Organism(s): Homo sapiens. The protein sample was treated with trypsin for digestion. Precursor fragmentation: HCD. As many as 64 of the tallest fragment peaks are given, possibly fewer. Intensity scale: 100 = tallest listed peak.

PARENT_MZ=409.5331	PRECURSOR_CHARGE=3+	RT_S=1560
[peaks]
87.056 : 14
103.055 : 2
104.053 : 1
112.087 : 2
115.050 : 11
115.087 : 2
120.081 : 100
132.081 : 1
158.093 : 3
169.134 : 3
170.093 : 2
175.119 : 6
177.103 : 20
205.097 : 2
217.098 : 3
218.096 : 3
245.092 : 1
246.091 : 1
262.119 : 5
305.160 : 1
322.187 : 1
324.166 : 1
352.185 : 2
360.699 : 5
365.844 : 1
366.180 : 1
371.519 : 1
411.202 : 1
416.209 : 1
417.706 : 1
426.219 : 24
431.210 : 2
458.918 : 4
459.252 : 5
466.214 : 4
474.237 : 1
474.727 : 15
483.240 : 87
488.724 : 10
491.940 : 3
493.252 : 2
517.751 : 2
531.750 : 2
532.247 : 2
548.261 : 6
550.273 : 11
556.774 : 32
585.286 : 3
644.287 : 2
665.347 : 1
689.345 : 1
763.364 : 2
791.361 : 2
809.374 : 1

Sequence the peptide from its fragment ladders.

The precursor ion at m/z 409.5331 carries charge 3+, so its neutral mass is 1225.577 Da.

y ions, from the C-terminus, starting at water plus a proton (19.018):
y1 175.119: +156.101 = R
y2 322.187: +147.068 = F
y4 493.252: +171.065 = a gap that may be G + N (this step gives no order)
y5 550.273: +57.021 = G
From: last y ion; to: whole peptide (MH+); difference: 676.31 = an unresolved gap

Stepping through the b ions from the N-terminus, beginning from a proton (1.007):
b? 115.050: +114.043 = possibly N, or G + G
b? 262.119: +147.069 = F
b? 791.361: +529.242 = an unresolved gap
Step from the final b ion to the whole peptide (MH+ - H2O): 417.21 = an unresolved gap

Between the cleavages of b 262.119 and y 550.273, by the precursor mass: 415.20 = an unresolved gap
Between the cleavages of b 791.361 and y 493.252, by the precursor mass: 57.02 = G
Between the cleavages of b 791.361 and y 322.187, by the precursor mass: 114.04 = N

So far the sequence reads {114.043}F{415.20}GGNFR, with masses in place of the unread parts.

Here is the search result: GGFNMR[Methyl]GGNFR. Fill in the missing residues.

The gap of 114.043 is GG, calculated 114.043.
The gap of 415.20 is NMR[Methyl], calculated 415.200.
Calculated mass 1225.577 Da; observed 1225.577 Da.

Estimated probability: 99%
Peak labels:
175.119 y1+
322.187 y2+
493.252 y4+
550.273 y5+
360.699 y6++
426.219 y7++
483.240 y8++
556.774 y9++
371.519 y9+++
585.286 y10++
115.050 b2+
262.119 b3+
791.361 b8+
158.093 y1-NH3+
305.160 y2-NH3+
352.185 y6-NH3++
417.706 y7-NH3++
474.727 y8-NH3++
548.261 y9-NH3++
87.056 a2+
763.364 a8+
177.103 int(GF-CO)
205.097 int(GF)
218.096 int(NM-CO)
246.091 int(NM)
416.209 int(NMR[Methyl])
104.053 imm. M
112.087 imm. R-NH3
120.081 imm. F